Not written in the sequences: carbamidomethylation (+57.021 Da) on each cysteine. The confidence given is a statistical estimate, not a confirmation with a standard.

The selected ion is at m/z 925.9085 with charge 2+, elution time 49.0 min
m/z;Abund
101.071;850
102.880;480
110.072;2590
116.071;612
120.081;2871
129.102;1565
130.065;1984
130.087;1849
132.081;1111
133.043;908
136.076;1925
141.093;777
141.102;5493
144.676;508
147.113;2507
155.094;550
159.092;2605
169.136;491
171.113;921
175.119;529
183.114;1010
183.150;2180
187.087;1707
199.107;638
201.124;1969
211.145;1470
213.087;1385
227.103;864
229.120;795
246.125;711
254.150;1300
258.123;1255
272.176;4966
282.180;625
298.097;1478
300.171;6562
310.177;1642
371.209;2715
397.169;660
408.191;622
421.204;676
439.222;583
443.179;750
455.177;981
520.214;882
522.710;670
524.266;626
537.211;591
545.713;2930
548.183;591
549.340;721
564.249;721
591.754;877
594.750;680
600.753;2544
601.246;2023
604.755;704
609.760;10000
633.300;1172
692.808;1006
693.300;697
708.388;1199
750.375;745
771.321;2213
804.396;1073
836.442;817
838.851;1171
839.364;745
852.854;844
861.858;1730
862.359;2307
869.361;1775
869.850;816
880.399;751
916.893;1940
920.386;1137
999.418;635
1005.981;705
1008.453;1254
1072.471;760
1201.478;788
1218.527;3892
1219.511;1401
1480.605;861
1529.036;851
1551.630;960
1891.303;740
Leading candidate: IWAFDPNSGLCLEYK, carrying a calcium ion in place of two protons (+37.947 Da) at an undetermined site (prob. 90%)
Source protein: Protein AMBP (AMBP, B5XD04)
Protein positions: 308-322
Taxon: Salmo salar
Observed mass: 1849.802 Da
Identified fragments: 120.081 -> imm F; 129.102 -> y1-H2O; 130.087 -> y1-NH3; 133.043 -> imm C(cam); 136.076 -> imm Y; 147.113 -> y1; 159.092 -> imm W; 171.113 -> int(GL); 213.087 -> int(DP); 258.123 -> int(WA); 272.176 -> a2; 300.171 -> b2; 310.177 -> y2; 371.209 -> b3; 600.753 -> y10-H2O^2; 601.246 -> y10-NH3^2; 609.760 -> y10^2; 633.300 -> b5; 869.361 -> y14^2; 916.893 -> p-H2O^2; 920.386 -> y7; 1201.478 -> y10-NH3; 1218.527 -> y10; 1480.605 -> y12; 1551.630 -> y13

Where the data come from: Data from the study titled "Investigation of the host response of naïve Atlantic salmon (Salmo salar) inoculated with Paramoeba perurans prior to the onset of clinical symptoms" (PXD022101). Sample species: Salmo salar. Sample conditions: material: blood serum. Digestion protease: trypsin. Peptides were fragmented with HCD and the spectra were recorded on Q Exactive.